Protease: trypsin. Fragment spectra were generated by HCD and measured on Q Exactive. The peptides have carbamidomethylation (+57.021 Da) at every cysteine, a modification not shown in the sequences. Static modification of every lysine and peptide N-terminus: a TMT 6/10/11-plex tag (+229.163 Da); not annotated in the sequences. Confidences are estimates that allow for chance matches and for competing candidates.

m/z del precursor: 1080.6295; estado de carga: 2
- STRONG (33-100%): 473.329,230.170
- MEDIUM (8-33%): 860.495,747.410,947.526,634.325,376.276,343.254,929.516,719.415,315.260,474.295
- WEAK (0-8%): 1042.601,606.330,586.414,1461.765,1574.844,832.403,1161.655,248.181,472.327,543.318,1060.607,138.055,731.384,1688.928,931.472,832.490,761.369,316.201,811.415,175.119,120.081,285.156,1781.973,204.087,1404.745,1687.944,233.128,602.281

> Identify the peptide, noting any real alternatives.
LMCLLSITENGLIPK [0.99]

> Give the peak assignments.
whole tag (230.170), int NGL (285.156), a1+ (315.260), b1+ (343.254), y1+ (376.276), y2+ (473.329), b2+ (474.295), y3+ (586.414), a3+ (606.330), b3+ (634.325), a4+ (719.415), b4+ (747.410), b5+ (860.495), b6-H2O+ (929.516), b6+ (947.526), b7-H2O+ (1042.601), b7+ (1060.607), b8+ (1161.655), b10+ (1404.745), b11+ (1461.765), b12+ (1574.844), b13+ (1687.944)

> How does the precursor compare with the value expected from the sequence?
theoretical_mz=1080.6305; error=-0.9 ppm.

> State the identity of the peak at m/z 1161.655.
m/z 1161.655 is assigned as b8+, that is, the first 8 residues (LMCLLSIT), charge 1+.

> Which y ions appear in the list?
y1, y2 and y3.